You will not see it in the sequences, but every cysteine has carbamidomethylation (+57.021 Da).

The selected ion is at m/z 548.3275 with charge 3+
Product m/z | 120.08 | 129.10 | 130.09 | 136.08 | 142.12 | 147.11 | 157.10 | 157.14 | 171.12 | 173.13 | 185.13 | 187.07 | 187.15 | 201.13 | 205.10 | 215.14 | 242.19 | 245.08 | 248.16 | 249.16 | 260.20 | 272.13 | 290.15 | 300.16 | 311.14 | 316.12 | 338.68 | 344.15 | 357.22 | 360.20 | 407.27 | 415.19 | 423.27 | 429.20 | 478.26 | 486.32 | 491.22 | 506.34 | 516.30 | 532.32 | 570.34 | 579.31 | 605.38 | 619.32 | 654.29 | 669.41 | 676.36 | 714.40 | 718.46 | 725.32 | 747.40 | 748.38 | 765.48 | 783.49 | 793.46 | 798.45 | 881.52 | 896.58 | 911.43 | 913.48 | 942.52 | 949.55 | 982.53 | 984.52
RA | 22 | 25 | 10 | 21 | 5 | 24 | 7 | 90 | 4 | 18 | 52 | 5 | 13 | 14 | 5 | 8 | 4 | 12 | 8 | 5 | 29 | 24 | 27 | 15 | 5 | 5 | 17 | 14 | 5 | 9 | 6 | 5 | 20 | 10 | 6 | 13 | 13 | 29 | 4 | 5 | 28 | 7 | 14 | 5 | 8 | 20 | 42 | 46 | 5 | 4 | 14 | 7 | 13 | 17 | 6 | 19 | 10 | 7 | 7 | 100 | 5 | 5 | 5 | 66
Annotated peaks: 676.36 y6; 290.15 y5(2+); 129.10 y1-H2O; 147.11 y1; 783.49 b7; 338.68 y6(2+); 747.40 y7; 486.32 b4; 765.48 b7-H2O; 130.09 y1-NH3; 248.16 y2; 579.31 y5; 896.58 b8; 478.26 y4; 242.19 b2
Putative peptide: KLLMPLSIAPTTETK (firm, 99%)
Molecular formula: C74H131N17O22S
Monoisotopic mass: 1641.9375 Da
Precursor mass error: +14.1 ppm
Intensity explained: 22%
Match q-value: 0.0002
Protein's organism: Brochothrix thermosphacta
Order not shown by the fragments: K1-L2, L3-M4, P5-S7, T12-E13
Probably mixed in: LADEVFYLK, charge 2, m/z 549.31; its peaks: 185.13 b2; 260.20 y2; 300.16 b3; 423.27 y3; 429.20 b4; 570.34 y4; 669.41 y5; 798.45 y6; 913.48 y7; 984.52 y8

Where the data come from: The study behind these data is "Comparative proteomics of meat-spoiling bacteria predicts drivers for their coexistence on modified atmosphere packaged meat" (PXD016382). The sample: material: bacterial cells; medium: meat simulation medium; time: exponential growth phase. Cleaved with trypsin. MS2 spectra: HCD, acquired on Q Exactive HF-X.